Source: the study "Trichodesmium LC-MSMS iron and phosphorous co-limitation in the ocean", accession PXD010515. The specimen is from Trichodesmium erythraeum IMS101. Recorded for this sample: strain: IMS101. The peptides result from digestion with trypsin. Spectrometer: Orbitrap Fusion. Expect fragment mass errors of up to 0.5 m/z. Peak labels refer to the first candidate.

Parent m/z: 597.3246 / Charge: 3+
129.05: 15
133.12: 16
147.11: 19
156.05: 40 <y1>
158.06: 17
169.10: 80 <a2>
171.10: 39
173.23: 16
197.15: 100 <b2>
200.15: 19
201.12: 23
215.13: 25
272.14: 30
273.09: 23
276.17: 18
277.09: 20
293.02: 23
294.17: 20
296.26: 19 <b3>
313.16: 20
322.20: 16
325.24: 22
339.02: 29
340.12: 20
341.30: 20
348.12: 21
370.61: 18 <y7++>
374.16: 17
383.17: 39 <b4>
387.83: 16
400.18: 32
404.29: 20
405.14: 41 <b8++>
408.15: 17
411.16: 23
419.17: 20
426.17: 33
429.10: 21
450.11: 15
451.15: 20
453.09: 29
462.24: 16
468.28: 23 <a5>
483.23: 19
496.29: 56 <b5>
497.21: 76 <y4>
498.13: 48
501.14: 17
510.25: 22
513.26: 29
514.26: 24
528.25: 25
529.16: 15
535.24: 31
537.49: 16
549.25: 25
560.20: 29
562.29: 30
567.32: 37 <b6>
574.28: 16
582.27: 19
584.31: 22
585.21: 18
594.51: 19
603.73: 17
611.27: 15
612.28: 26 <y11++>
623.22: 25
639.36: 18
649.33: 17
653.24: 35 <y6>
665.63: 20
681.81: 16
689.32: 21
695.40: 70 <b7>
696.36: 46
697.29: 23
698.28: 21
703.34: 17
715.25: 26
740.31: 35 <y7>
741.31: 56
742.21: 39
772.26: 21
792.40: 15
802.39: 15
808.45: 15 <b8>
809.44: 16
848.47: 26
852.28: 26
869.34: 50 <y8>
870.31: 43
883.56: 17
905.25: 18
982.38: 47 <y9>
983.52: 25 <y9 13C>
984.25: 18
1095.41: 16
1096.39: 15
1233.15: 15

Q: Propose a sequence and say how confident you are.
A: PVVSLAQLLESGVHFGH
Posterior probability: 99%
Alternative assignments: -

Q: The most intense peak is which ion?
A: You are looking at b2 at m/z 197.15, which corresponds to the first 2 residues (PV), charge 1+.

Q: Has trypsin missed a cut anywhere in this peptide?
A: None.

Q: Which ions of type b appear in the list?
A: b2, b3, b4, b5, b6, b7 and b8.

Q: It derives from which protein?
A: Small ribosomal subunit protein uS2 (rpsB, Q116Q2), residues 2 to 18.